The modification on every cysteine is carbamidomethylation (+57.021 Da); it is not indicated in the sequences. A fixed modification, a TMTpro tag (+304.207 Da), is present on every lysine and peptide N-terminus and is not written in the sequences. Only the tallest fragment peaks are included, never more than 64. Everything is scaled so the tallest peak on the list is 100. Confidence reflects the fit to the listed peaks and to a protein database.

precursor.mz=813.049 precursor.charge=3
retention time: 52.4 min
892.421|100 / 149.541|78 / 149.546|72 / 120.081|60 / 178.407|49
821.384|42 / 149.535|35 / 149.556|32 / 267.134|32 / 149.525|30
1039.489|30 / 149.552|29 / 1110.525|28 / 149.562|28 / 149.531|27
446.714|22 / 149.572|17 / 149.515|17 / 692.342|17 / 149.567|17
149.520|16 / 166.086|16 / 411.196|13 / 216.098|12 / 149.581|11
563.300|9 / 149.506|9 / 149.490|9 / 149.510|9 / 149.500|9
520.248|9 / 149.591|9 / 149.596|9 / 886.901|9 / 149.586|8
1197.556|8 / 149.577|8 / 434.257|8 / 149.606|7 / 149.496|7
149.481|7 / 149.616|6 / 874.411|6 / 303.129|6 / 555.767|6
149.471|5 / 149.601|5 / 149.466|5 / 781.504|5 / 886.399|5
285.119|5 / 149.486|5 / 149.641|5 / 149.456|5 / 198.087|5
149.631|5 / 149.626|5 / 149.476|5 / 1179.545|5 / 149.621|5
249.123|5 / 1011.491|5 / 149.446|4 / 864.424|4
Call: EEEEAFASSQSSQGAQSLTF - very high, 99%
Modifications: only the fixed ones
Chemical formula: C97[13C]7H158N24[15N]2O41
Monoisotopic mass: 2436.1253 Da
Intensity explained: 36%
From protein: Rab5 GDP/GTP exchange factor (RABGEF1, Q9UJ41)
Location: 64-83
Species: Homo sapiens
Measured neutral mass: 2436.125 Da
Peptide ends: one end was not made by the enzyme
Order taken from the database: S9-L18
Marked peaks:
892.421|100 (b5) / 149.541|78 (?) / 149.546|72 (?) / 120.081|60 (F immonium) / 178.407|49 (?)
821.384|42 (b4) / 149.535|35 (?) / 149.556|32 (?) / 267.134|32 (y2) / 149.525|30 (?)
1039.489|30 (b6) / 149.552|29 (?) / 1110.525|28 (b7) / 149.562|28 (?) / 149.531|27 (?)
446.714|22 (?) / 149.572|17 (?) / 149.515|17 (?) / 692.342|17 (b3) / 149.567|17 (?)
149.520|16 (?) / 166.086|16 (y1) / 411.196|13 (?) / 216.098|12 (?) / 149.581|11 (?)
563.300|9 (b2) / 149.506|9 (?) / 149.490|9 (?) / 149.510|9 (?) / 149.500|9 (?)
520.248|9 (?) / 149.591|9 (?) / 149.596|9 (?) / 886.901|9 (?) / 149.586|8 (?)
1197.556|8 (b8) / 149.577|8 (?) / 434.257|8 (b1) / 149.606|7 (?) / 149.496|7 (?)
149.481|7 (?) / 149.616|6 (?) / 874.411|6 (b5-H2O) / 303.129|6 (int. SSQ) / 555.767|6 (?)
149.471|5 (?) / 149.601|5 (?) / 149.466|5 (?) / 781.504|5 (?) / 886.399|5 (?)
285.119|5 (int. SSQ-H2O) / 149.486|5 (?) / 149.641|5 (?) / 149.456|5 (?) / 198.087|5 (?)
149.631|5 (?) / 149.626|5 (?) / 149.476|5 (?) / 1179.545|5 (b8-H2O) / 149.621|5 (?)
249.123|5 (y2-H2O) / 1011.491|5 (a6) / 149.446|4 (?) / 864.424|4 (a5)

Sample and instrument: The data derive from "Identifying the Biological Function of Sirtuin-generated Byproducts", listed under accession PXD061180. The sample was obtained from Homo sapiens. Recorded for this sample: strain: HCT116; material: cell lysate; extract: soluble fraction after 48-58 °C heat gradient; multiplexed treatments: water control, O-acetyl-ADP-ribose, ADP-ribose, nicotinamide, NAD, AMP (1 mM each). Proteins were subjected to digestion with trypsin. Fragmentation: HCD; instrument: Orbitrap Fusion Lumos.